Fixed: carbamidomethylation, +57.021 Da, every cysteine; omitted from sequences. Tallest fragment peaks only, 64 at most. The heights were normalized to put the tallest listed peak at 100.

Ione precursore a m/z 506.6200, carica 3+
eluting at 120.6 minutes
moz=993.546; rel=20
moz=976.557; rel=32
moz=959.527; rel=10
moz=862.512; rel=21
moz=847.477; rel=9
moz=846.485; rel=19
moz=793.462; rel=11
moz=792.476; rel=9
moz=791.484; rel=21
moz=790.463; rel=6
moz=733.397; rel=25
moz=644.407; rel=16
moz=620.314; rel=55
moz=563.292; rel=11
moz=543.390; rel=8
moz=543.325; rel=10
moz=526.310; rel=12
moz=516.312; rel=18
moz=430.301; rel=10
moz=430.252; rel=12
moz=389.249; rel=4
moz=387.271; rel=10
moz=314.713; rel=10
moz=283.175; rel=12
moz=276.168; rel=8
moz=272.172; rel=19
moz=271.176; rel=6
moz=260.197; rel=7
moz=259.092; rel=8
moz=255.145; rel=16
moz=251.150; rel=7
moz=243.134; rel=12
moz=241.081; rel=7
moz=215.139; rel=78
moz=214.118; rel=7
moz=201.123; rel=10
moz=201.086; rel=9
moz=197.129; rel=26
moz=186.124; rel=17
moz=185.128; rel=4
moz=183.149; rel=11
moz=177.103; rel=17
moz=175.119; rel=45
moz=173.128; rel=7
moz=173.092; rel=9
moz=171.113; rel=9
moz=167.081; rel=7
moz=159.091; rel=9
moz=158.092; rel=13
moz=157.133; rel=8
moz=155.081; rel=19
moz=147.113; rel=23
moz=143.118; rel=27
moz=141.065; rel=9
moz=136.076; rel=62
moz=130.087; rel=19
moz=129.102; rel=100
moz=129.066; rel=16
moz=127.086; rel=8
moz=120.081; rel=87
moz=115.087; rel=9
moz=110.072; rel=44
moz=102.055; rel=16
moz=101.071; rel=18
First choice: IEEAVNAFKELVR
Estimated confidence: 90%
PTMs: none
Formula: C68H112N18O21
Monoisotopic mass: 1516.8249 Da
Precursor error: +8.7 ppm
Cleavages seen: 8 of 12
Observed mass: 1516.838 Da
Residues the ladder does not order: I1-E2, E3-V5, L11-V12
Assignments: 175.119 (y1), 387.271 (y3), 516.312 (y4), 644.407 (y5), 791.484 (y6), 862.512 (y7), 976.557 (y8), 243.134 (b2), 158.092 (y1-NH3), 959.527 (y8-NH3), 215.139 (a2), 102.055 (imm(E)), 120.081 (imm(F))

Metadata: The sample was sourced from Homo sapiens. Conditions of this sample: material: primary fibroblasts; treatment: untreated control; extract: nuclear protein fraction; method: LC-MS/MS Q Exactive, data-dependent, label-free. The digest was prepared with trypsin. The spectra were recorded with HCD fragmentation.